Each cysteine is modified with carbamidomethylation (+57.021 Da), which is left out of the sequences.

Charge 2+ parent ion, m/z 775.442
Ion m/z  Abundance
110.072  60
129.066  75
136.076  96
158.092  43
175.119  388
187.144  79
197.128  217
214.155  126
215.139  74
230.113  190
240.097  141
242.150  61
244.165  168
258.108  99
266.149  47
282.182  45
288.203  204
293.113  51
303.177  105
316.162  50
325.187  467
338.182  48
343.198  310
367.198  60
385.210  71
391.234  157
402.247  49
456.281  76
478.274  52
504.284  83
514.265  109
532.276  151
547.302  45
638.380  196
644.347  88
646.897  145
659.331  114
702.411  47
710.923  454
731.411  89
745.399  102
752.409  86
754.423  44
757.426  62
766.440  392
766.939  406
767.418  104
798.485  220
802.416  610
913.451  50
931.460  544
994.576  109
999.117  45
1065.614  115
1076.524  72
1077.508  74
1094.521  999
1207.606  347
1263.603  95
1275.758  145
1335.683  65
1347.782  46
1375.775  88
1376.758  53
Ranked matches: {"EQPLAGRPAVVVSAR": 0.90}
Mods: none; Backbone bonds with an ion: 4 of 14; Protein match: FMN dependent NADH:quinone oxidoreductase (azoR, Q0RN11); Protein's organism: Frankia alni; Precursor neutral mass: 1548.869 Da; Order taken from the database: P3-R7, P8-A14
Ions assigned: 158.092 y1-NH3; 175.119 y1; 230.113 a2; 240.097 b2-H2O; 242.150 internal-LAG; 258.108 b2; 282.182 internal-PLA; 316.162 y3-NH3; 391.234 y8-NH3(2+); 638.380 y13-NH3(2+); 646.897 y13(2+); 702.411 y14-NH3(2+); 710.923 y14(2+); 752.409 b7; 766.440 prec-H2O(2+); 766.939 prec-NH3(2+); 798.485 y8; 994.576 y10-NH3; 1065.614 y11-NH3; 1275.758 y13-NH3; 1347.782 a14; 1375.775 b14
Probably co-isolated: ITQIYEGTNQVQR, charge 2, m/z 775.40; its peaks: 215.139 b2; 303.177 y2; 343.198 b3; 402.247 y3; 456.281 b4; 644.347 y5; 745.399 y6; 802.416 y7; 931.460 y8; 1094.521 y9; 1207.606 y10

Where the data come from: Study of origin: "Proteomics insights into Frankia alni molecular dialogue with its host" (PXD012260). Sample source (organism): Frankia alni ACN14a. The peptides result from digestion with trypsin. The instrument was Q Exactive.